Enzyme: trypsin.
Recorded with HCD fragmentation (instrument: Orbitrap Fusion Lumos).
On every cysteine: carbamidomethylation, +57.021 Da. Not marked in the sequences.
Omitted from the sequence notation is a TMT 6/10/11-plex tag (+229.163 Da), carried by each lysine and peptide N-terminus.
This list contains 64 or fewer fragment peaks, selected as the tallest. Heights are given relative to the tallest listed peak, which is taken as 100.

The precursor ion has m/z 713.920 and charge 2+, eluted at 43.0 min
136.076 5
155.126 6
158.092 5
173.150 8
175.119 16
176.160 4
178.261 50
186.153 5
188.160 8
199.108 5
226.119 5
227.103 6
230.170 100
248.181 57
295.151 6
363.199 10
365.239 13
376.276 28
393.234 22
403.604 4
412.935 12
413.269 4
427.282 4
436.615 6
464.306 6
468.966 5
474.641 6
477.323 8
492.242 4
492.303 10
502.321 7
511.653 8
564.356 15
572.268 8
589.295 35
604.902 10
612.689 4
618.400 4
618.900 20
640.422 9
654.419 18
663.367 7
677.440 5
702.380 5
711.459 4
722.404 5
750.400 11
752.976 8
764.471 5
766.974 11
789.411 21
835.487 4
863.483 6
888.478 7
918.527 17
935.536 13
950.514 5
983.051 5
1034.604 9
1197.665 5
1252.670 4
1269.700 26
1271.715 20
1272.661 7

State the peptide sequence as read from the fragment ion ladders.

A precursor at m/z 713.920 with charge 2+ means a neutral mass of 1425.825 Da.

From the C-terminus, the y series, with water plus one proton (19.018) as its origin:
y1 376.276: +357.258 = K(+229.16)
y2 477.323: +101.047 = T
y3 564.356: +87.033 = S
y4 677.440: +113.084 = L/I
y5 764.471: +87.031 = S
y7 935.536: +171.065 = a gap that could be G + N
y8 1034.604: +99.068 = V
End of the y ladder to MH+: 392.23 = Y with the terminal +229.16

b series, N-terminal end first, starting from the mass of a proton (1.007):
b1 393.234: +392.227 = Y with the terminal +229.16
b2 492.303: +99.069 = V
b4 663.367: +171.064 = a gap that could be G + N
b5 750.400: +87.033 = S
b6 863.483: +113.083 = L/I
b7 950.514: +87.031 = S
From the last b ion to the whole peptide (MH+ - H2O): 458.31 = a gap that could be K(+229.16) + T

So far the sequence reads YV[171.064 Da]SLSTK, with masses in place of the unread parts. Leu and Ile weigh the same, so both are written L.

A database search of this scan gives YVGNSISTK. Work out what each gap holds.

GN weighs 171.064, for the gap of 171.064.
Peptide mass: 1425.823 Da (calculated).

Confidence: firm, 99%
Ions assigned:
ion	m/z
imm. Y	136.08
tag ion	230.17
a1+	365.24
y1+	376.28
b1+	393.23
a2+	464.31
y2+	477.32
b2+	492.30
y3+	564.36
b4+	663.37
y4+	677.44
a5+	722.40
b5+	750.40
y5+	764.47
a6+	835.49
b6+	863.48
y7+	935.54
b7+	950.51
y8+	1034.60